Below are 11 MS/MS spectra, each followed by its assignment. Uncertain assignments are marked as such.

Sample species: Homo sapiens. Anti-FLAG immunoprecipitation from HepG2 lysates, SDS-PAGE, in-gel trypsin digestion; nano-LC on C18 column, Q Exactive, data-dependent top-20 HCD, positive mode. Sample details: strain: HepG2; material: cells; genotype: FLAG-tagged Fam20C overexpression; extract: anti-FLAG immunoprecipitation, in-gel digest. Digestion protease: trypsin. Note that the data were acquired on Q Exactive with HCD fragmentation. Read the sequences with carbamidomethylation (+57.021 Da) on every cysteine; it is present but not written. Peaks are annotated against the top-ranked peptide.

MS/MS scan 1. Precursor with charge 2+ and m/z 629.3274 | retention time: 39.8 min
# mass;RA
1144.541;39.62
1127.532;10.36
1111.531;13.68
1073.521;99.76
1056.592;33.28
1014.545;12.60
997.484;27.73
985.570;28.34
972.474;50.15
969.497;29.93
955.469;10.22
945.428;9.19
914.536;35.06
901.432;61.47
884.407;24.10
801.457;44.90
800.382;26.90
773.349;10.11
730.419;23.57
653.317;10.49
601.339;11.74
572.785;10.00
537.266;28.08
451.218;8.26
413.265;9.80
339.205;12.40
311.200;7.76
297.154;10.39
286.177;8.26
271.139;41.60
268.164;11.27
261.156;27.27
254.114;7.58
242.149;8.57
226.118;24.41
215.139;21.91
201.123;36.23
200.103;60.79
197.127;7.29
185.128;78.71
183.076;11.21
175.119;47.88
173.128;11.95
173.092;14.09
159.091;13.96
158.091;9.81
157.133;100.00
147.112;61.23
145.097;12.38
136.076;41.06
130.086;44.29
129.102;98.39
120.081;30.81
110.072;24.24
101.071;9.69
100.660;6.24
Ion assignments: y_1 +K 147.112; y_2 +N 261.156; y_6 653.317; y_7 +F 800.382; y_8 +T 901.432; y_8²⁺ 451.218; y_9 +A 972.474; y_10 +T 1073.521; y_10²⁺ 537.266; y_11 +A 1144.541; y_11²⁺ 572.785; b_2 +LA 185.128; b_3 +T 286.177; b_10 997.484; b_11 +N 1111.531; y_1-H2O 129.102; y_1-NH3 130.086; y_8-NH3 884.407; y_11-NH3 1127.532; b_3-H2O 268.164; b_4-H2O 339.205; a_2 157.133; a_10 969.497; internal-AT-CO 145.097; internal-AT 173.092; internal-AGI 242.149; immonium F 120.081
ID: LATATFAGIENK and a sodium ion in place of a proton (+21.982 Da), position not fixed by the fragments, strong

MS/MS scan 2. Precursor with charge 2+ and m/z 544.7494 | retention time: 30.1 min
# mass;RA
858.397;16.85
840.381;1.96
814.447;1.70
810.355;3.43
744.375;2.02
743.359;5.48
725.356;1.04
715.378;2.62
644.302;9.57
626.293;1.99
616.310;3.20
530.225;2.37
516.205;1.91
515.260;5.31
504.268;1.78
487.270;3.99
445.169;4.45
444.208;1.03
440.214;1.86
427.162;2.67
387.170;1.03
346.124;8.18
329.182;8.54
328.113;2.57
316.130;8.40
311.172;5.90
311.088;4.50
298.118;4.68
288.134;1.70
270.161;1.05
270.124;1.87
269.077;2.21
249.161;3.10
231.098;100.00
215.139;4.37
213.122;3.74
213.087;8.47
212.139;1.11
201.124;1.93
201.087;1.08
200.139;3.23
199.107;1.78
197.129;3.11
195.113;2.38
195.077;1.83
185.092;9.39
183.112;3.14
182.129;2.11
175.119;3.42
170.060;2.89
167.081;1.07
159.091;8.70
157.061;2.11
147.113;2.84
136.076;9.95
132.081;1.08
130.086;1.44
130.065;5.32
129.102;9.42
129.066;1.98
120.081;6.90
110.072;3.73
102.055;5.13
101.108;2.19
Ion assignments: y_2 +PD 231.098; y_3 +D 346.124; b_2 +KA 200.139; b_3 +E 329.182; b_4 +W 515.260; b_5 +E 644.302; b_7 +VD 858.397; y_2-H2O 213.087; y_3-H2O 328.113; b_2-H2O 182.129; b_2-NH3 183.112; b_3-H2O 311.172; b_5-H2O 626.293; b_6-H2O 725.356; b_7-H2O 840.381; a_1 101.108; a_4 487.270; a_5 616.310; internal-AE 201.087; internal-EW-CO 288.134; internal-EW-H2O 298.118; internal-EW 316.130; internal-EWE-H2O 427.162; internal-EWE 445.169; internal-AEWE 516.205; internal-WEVD 530.225; immonium E 102.055; immonium W 159.091
ID: KAEWEVDPD, very strong
Monoisotopic mass: 1087.4822 Da

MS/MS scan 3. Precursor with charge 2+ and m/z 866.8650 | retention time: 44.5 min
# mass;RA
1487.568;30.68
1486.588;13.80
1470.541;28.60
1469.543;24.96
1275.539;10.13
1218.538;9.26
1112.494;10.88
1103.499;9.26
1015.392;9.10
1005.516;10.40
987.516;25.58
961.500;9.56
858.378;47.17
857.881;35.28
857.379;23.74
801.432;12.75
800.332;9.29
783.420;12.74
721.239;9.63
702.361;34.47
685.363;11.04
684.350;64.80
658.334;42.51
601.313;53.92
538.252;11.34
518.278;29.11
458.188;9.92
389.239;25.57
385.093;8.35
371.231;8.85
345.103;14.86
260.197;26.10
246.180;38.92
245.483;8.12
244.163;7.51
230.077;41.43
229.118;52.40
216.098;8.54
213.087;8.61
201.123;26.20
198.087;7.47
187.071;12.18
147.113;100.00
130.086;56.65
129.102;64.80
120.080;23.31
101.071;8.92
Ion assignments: y_1 +K 147.113; y_2 +L 260.197; y_3 +E 389.239; y_4 +E 518.278; y_6 +TT(+79.97) 800.332; y_9 +GFV 1103.499; y_10 +D 1218.538; y_11 +G 1275.539; b_2 +ID 229.118; b_4 +ND 458.188; y_1-H2O 129.102; y_1-NH3 130.086; y_3-H2O 371.231; y_5-H3PO4 601.313; y_6-H3PO4 702.361; y_7-H3PO4 801.432; y_9-H3PO4 1005.516; y_13-H2O 1486.588; a_2 201.123; internal-DN 230.077; internal-DND 345.103; immonium F 120.080
ID: IDNDGDGFVTT(+79.97)EELK, weak; or IDNDGDGFVT(+79.97)TEELK, very weak
The peaks do not settle the modification site.

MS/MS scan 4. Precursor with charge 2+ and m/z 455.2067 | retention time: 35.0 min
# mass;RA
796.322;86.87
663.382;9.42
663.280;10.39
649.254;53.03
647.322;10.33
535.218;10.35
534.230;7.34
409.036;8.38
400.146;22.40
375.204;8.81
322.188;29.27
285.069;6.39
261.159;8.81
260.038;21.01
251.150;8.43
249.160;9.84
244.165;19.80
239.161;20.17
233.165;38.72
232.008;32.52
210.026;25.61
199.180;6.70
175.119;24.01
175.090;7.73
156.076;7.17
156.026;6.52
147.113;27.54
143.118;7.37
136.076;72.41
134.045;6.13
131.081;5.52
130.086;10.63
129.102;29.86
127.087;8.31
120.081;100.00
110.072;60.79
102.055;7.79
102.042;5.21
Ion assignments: y_1 +D(+21.98) 156.026; y_2 +E 285.069; y_5 +NIH 649.254; y_6 +F 796.322; b_2 +LF 261.159; b_3 +N 375.204; a_2 233.165; internal-IH 251.150; immonium E 102.055; immonium H 110.072; immonium F 120.081
ID: LFNIHED with a sodium ion in place of a proton (+21.982 Da); the site is not settled, strong

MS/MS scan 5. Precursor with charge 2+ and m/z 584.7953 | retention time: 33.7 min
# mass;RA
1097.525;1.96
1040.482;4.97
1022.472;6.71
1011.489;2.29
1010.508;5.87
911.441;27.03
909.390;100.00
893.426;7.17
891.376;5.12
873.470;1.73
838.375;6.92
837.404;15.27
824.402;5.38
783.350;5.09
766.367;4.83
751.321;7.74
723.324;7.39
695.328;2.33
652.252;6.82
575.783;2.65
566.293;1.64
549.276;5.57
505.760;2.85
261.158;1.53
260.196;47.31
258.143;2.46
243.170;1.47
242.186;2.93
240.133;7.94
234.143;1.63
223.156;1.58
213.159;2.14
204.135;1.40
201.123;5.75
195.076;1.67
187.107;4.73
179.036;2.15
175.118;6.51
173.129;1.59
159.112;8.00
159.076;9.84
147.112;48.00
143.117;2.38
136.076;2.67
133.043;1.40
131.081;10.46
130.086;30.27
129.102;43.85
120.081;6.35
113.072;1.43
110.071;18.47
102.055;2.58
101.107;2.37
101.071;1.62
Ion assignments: y_1 +K 147.112; y_2 +L 260.196; y_7 824.402; y_8 +S 911.441; y_9 +V 1010.508; y_9²⁺ 505.760; y_10²⁺ +S 549.276; b_2 +AS 159.076; b_3 +V 258.143; b_7 723.324; b_9 +AD 909.390; b_10 +L 1022.472; y_1-H2O 129.102; y_1-NH3 130.086; y_2-H2O 242.186; y_2-NH3 243.170; y_8-H2O 893.426; b_3-H2O 240.133; b_9-H2O 891.376; a_2 131.081; a_7 695.328; parent-H2O²⁺ 575.783; internal-SV-CO 159.112; internal-SV 187.107; immonium Q 101.071; immonium K 101.107
ID: ASVSQVEADLK + a sodium ion in place of a proton (+21.982 Da) (site open), strong

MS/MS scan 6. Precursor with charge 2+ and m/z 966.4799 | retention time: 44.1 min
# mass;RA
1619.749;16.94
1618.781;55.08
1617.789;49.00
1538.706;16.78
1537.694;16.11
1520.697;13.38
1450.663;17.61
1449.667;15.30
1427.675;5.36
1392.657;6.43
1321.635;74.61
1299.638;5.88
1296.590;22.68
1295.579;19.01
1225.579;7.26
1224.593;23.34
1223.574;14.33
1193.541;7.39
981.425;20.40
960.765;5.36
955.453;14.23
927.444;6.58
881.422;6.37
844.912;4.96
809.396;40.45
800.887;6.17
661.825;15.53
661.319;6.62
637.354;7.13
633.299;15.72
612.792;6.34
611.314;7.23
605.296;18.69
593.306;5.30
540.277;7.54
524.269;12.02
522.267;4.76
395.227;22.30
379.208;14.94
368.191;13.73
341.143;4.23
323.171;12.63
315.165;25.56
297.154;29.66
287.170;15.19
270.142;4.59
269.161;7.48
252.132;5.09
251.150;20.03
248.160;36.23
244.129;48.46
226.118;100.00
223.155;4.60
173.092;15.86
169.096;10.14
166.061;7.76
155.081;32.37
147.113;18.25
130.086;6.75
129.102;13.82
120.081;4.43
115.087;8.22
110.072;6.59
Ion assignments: y_1 +K 147.113; y_2 +T 248.160; y_3 +F 395.227; y_4 +E 524.269; y_5 +L 637.354; y_10 1224.593; y_10²⁺ 612.792; y_11 +P 1321.635; y_11²⁺ 661.319; y_12 +A 1392.657; y_15 +PAG 1617.789; y_15²⁺ 809.396; y_16²⁺ +A 844.912; b_2 +AT 173.092; b_3 +A 244.129; b_4 +A 315.165; b_7 +PAG 540.277; b_8 +A 611.314; y_1-H2O 129.102; y_1-NH3 130.086; y_15-NH3²⁺ 800.887; b_2-H2O 155.081; b_3-H2O 226.118; b_4-H2O 297.154; b_7-H2O 522.267; b_8-H2O 593.306; b_16-NH3 1520.697; a_4 287.170; internal-AP 169.096; internal-PPQ 323.171; immonium F 120.081; y_15 M+1 1618.781
ID: ATAAPAGAPPQPQDLEFTK + a sodium ion in place of a proton (+21.982 Da) (site open), strong

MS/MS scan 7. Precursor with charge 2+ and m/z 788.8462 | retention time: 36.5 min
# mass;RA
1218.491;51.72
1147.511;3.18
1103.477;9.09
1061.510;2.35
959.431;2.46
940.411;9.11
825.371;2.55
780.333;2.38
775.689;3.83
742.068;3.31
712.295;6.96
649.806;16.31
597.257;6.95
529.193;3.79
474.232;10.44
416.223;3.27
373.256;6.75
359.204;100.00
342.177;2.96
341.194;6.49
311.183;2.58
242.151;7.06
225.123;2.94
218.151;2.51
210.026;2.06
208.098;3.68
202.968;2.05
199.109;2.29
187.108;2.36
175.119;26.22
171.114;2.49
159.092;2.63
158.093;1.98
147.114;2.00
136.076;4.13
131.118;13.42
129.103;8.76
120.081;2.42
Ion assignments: y_1 +R 175.119; y_3 +PS 359.204; y_4 +D 474.232; b_4 529.193; b_9 1103.477; b_10 +D 1218.491; y_1-NH3 158.093; y_3-H2O 341.194; y_3-NH3 342.177; parent-NH3²⁺ 780.333; immonium F 120.081; immonium Y 136.076
ID: YDLDFKSPDDPSR, carrying a sodium ion in place of a proton (+21.982 Da) at an undetermined site, very weak

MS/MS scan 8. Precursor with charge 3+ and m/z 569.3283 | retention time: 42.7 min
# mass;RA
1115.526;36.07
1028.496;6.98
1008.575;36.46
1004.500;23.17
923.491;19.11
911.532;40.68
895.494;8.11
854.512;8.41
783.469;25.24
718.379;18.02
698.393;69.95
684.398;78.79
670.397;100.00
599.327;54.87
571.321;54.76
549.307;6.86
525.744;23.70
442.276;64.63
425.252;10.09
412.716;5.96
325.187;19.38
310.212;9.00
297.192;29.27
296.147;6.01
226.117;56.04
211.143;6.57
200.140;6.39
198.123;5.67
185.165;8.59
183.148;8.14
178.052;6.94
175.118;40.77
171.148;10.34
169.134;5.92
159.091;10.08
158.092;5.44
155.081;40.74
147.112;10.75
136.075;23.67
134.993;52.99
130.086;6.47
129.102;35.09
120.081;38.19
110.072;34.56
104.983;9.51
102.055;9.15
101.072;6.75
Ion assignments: y_1 +R 175.118; y_4 +PVA 442.276; y_5 +E 571.321; y_6 +L 684.398; y_7 +V 783.469; y_8 +A 854.512; y_9 +G 911.532; y_10 +P 1008.575; b_3²⁺ +SR(+14.02)G 158.092; b_7 599.327; b_8 +V 698.393; b_11 +PGA 923.491; y_4-NH3 425.252; a_8 670.397; internal-PG 155.081; internal-PGA 226.117; internal-GAVP 325.187; immonium E 102.055
ID: SR(+14.02)GVGGAVPGAVLEPVAR, moderate

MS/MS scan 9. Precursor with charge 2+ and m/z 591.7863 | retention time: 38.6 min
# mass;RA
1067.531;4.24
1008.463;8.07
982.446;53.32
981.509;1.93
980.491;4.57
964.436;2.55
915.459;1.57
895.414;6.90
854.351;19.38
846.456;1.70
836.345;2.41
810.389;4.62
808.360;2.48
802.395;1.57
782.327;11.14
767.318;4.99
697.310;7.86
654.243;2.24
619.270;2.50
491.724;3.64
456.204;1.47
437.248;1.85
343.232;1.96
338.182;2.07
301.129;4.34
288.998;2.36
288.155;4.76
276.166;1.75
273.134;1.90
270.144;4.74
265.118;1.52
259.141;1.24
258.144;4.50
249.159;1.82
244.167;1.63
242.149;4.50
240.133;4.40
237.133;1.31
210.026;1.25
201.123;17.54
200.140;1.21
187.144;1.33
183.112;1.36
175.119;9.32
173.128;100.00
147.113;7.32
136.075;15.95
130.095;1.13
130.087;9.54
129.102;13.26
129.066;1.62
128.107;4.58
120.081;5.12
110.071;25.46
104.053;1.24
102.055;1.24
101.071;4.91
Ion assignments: y_1 +K 147.113; y_4 +TGE(+21.98) 456.204; y_5 +Y 619.270; y_6 +Y 782.327; y_7 +L 895.414; y_8 +S 982.446; y_8²⁺ 491.724; b_2 +SI 201.123; b_3 +S 288.155; y_1-H2O 129.102; y_1-NH3 130.087; y_5-H2O²⁺ 301.129; y_8-H2O 964.436; b_2-H2O 183.112; b_3-H2O 270.144; b_7-H2O 810.389; a_2 173.128; internal-YT 265.118; immonium Y 136.075
ID: SISLYYTGEK plus a sodium ion in place of a proton (+21.982 Da), site not determined, strong

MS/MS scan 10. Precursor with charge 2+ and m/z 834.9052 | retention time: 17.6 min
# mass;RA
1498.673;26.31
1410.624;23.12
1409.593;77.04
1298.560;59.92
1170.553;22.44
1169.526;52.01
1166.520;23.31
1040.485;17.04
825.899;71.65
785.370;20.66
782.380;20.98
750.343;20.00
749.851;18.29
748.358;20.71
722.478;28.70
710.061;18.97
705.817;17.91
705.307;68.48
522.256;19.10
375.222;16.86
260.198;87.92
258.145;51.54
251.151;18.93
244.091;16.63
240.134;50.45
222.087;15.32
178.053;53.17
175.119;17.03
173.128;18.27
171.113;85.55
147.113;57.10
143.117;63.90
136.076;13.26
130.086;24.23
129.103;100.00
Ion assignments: y_1 +K 147.113; y_2 +L 260.198; y_3 +D 375.222; y_9 1040.485; y_10 +E 1169.526; y_11 +E 1298.560; y_13 +SL 1498.673; y_13²⁺ 749.851; y_14²⁺ +A 785.370; b_2 +VA 171.113; b_3 +S 258.145; b_11 1166.520; b_13 +QD 1409.593; b_13²⁺ 705.307; y_1-H2O 129.103; y_1-NH3 130.086; b_3-H2O 240.134; a_2 143.117; parent-H2O²⁺ 825.899; internal-QD 244.091
ID: VASLEESEGNKQDLK and a sodium ion in place of a proton (+21.982 Da), position not fixed by the fragments, strong

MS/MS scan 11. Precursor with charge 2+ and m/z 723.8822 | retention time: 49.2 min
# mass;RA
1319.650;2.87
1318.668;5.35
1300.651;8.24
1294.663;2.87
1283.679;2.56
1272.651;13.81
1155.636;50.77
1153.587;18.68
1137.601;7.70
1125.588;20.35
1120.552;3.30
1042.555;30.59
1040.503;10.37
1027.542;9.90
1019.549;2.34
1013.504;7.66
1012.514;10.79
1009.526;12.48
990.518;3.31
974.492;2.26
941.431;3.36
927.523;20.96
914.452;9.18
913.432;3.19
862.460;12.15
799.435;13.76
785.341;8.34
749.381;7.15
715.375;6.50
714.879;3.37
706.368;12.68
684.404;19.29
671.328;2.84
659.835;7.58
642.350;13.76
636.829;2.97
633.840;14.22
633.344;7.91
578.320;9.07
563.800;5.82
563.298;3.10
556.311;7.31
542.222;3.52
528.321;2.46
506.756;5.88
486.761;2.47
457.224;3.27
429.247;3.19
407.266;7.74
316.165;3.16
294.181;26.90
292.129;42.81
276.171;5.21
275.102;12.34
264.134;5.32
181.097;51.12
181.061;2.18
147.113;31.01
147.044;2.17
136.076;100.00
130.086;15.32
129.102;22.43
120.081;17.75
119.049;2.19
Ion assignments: y_1 +K 147.113; y_2 +F 294.181; y_3 +L 407.266; y_7 799.435; y_8 +K 927.523; y_9 +D 1042.555; y_10 +L 1155.636; y_10²⁺ 578.320; y_11 +Q 1283.679; y_11²⁺ 642.350; b_2 +YQ 292.129; b_6 785.341; b_8 +GV 941.431; b_9 +V 1040.503; b_10 +L 1153.587; b_11 +F 1300.651; y_1-H2O 129.102; y_1-NH3 130.086; y_2-H2O 276.171; y_11-H2O²⁺ 633.344; y_11-NH3²⁺ 633.840; b_2-NH3 275.102; a_2 264.134; a_8 913.432; a_10 1125.588; a_11 1272.651; parent-H2O²⁺ 714.879; parent-NH3²⁺ 715.375; immonium F 120.081; immonium Y 136.076
ID: YQLDKDGVVLFK plus a sodium ion in place of a proton (+21.982 Da), site not determined, strong